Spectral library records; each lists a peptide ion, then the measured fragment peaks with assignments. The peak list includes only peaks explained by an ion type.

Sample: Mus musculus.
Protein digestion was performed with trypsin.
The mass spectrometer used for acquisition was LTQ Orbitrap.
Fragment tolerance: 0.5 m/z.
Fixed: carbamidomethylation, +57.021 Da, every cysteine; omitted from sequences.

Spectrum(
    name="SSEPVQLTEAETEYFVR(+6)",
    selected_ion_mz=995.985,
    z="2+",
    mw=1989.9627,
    peak_list={427.33: (11, "y3+"), 590.45: (21, "y4+"), 723.30: (9, "b7-H2O+"), 741.44: (7, "b7+"), 796.32: (11, "y13++"), 820.56: (15, "y6+"), 844.51: (38, "y14++"), 949.55: (12, "y7+"), 950.71: (8, "y7+ isotope"), 952.66: (100, "y16++"), 971.68: (6, "b9+"), 986.81: (13, "prec-H2O++"), 1020.48: (18, "y8+"), 1021.56: (6, "y8+ isotope"), 1149.72: (13, "y9+"), 1250.61: (28, "y10+"), 1251.69: (20, "y10+ isotope"), 1363.53: (22, "y11+"), 1364.69: (7, "y11+ isotope"), 1401.60: (6, "b13+"), 1491.79: (9, "y12+"), 1492.87: (7, "y12+ isotope")}
)
ID confidence: 99%

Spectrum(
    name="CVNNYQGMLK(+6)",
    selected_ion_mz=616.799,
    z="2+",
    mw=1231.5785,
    peak_list={232.26: (10, "a2+"), 260.08: (9, "b2+"), 374.15: (4, "b3+"), 454.35: (9, "y4+"), 582.34: (9, "y5+"), 607.46: (100, "prec-H2O++"), 634.18: (5, "b5-NH3+"), 745.21: (14, "y6+"), 819.30: (5, "b7-NH3+"), 859.39: (8, "y7+"), 950.20: (7, "b8-NH3+"), 973.43: (43, "y8+"), 1062.44: (4, "b9-H2O+"), 1063.31: (5, "b9-NH3+")}
)
ID confidence: 99%